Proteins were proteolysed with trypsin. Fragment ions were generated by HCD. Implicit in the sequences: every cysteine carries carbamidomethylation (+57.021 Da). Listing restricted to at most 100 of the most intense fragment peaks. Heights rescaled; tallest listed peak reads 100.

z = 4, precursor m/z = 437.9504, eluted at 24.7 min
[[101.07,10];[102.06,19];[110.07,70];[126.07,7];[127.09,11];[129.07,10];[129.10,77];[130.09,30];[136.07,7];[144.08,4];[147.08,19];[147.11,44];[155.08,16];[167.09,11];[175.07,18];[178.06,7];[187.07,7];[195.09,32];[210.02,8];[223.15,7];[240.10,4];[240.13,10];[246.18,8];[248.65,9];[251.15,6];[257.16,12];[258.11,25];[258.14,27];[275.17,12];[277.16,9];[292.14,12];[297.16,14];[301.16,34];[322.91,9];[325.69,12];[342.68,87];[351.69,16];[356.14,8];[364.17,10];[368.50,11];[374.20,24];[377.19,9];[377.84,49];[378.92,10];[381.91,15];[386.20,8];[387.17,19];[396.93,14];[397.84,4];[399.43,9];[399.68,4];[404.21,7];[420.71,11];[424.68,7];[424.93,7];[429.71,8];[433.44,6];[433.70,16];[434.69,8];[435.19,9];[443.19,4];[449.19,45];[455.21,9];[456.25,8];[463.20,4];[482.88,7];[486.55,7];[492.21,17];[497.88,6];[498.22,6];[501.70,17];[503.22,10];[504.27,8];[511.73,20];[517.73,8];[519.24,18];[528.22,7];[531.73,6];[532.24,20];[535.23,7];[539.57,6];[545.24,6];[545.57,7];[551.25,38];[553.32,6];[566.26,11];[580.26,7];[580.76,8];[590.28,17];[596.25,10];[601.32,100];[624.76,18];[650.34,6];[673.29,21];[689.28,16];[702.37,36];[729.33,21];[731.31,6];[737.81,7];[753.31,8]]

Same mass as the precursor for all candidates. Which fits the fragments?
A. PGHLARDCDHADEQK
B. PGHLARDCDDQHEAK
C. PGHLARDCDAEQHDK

Option A: PGHLARDCDHADEQK. The b and y ions that match come to 21 for A, 11 for B and 11 for C.

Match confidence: 99%
Fragment assignments:
129.10	y1-18
110.07	immonium H
449.19	b12^3
147.11	y1
551.25	y14^3
130.09	y1-17
258.14	y2-17
374.20	b7^2
729.33	y12^2
673.29	b12^2
511.73	b9^2
532.24	y13^3
387.17	b10^3
102.06	immonium E
519.24	y4
501.70	y8^2
492.21	b13^3
590.28	y5
433.70	precursor-17^4
155.08	b2
257.16	y2-18
275.17	y2
292.14	b3
127.09	a2
503.22	b9-17^2
101.07	immonium Q
364.17	y6^2
399.43	y13^4
580.76	b10^2 13C
456.25	int LARD
386.20	y3-18
580.26	b10^2
404.21	y3
737.81	b13^2
486.55	y12^3
433.44	precursor-18^4
399.68	y13^4 13C